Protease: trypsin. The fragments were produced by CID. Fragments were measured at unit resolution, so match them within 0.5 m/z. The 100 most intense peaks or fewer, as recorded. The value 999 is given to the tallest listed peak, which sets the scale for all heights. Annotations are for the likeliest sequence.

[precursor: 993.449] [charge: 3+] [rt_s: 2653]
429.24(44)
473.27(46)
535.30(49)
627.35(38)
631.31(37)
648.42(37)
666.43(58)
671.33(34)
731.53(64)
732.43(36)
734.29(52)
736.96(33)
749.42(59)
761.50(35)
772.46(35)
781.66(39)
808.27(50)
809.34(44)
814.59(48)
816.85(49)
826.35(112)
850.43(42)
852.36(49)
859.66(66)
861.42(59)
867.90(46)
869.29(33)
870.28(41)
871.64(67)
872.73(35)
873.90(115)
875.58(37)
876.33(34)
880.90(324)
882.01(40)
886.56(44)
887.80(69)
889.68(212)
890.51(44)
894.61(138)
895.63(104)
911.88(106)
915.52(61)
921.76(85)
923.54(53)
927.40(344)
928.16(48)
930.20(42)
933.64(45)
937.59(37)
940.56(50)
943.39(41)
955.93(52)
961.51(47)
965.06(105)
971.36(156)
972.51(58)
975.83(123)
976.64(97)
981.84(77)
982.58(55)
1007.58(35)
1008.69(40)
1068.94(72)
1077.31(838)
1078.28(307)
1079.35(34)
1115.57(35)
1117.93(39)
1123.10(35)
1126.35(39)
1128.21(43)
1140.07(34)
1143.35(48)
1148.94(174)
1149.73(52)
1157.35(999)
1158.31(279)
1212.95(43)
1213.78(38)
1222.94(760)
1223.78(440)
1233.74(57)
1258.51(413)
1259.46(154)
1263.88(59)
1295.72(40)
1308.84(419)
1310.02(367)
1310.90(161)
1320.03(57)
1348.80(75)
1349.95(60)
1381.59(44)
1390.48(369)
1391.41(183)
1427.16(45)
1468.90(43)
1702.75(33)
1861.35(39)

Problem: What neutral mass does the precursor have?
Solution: Neutral mass = 3 × (m/z − 1.00728) = 2977.325 Da.

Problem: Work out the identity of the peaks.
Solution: 731.53 y6; 894.61 y7 +Y; 1007.58 y8 +I; 1233.74 y10 +LL; 1348.80 y11 +D; 889.68 y16++; 1077.31 y19++ +YPD; 1157.35 y20++ +C[Carbamidomethyl]; 1222.94 y21++ +M; 1308.84 y23++ +TA; 1390.48 y24++ +Y; 927.40 y24+++; 535.30 b5; 666.43 b6 +M; 826.35 b7 +C[Carbamidomethyl]; 1258.51 b11; 971.36 b8-H2O; 972.51 b8-H2O 13C; 1259.46 b11 13C; 1349.95 y11 13C

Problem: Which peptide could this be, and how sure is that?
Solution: AQYTAMC[Carbamidomethyl]YPDGGTVDDLLIYQKGENR - 99%

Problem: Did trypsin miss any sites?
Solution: 1 skipped, after K22.

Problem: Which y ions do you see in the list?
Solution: y6, y7, y8, y10, y11, y16, y19, y20, y21, y23 and y24.

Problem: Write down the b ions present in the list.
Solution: b5, b6, b7 and b11.